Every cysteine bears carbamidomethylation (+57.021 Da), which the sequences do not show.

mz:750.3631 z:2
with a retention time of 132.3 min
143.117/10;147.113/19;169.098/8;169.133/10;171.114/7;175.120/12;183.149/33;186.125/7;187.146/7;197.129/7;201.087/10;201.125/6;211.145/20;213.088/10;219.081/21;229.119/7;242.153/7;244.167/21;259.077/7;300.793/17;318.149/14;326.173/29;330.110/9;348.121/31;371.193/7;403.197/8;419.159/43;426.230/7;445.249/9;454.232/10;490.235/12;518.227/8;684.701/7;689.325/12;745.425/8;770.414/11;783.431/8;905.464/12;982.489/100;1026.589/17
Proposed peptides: {"AEM(+15.99)AVPDFSELFK": "90%"}
Mods: oxidation on M3
Calculated mass: 1498.7014 Da
Mass error: +6.8 ppm
Cleavages seen: 6 of 12
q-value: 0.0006
Protein: Endoplasmic reticulum transmembrane helix translocase (Atp13a1, A6KAB6)
Protein's organism: Rattus norvegicus
Precursor neutral mass: 1498.712 Da
What each peak is: 147.113 [y1] | 201.087 [b2] | 318.149 [int. M(+15.99)AV] | 330.110 [b3-H2O] | 348.121 [b3] | 419.159 [b4] | 454.232 [b5-CH4SO] | 490.235 [a5] | 518.227 [b5] | 770.414 [y6] | 982.489 [y8]

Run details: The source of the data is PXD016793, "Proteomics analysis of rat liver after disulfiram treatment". Sample source (organism): Rattus norvegicus. Experimental condition: strain: Sprague-Dawley; material: liver; treatment: none (standard diet alone); dose: 0 mg/kg body weight; medium: standard diet; time: 12 weeks. For digestion, trypsin was used. These are HCD spectra acquired on Q Exactive.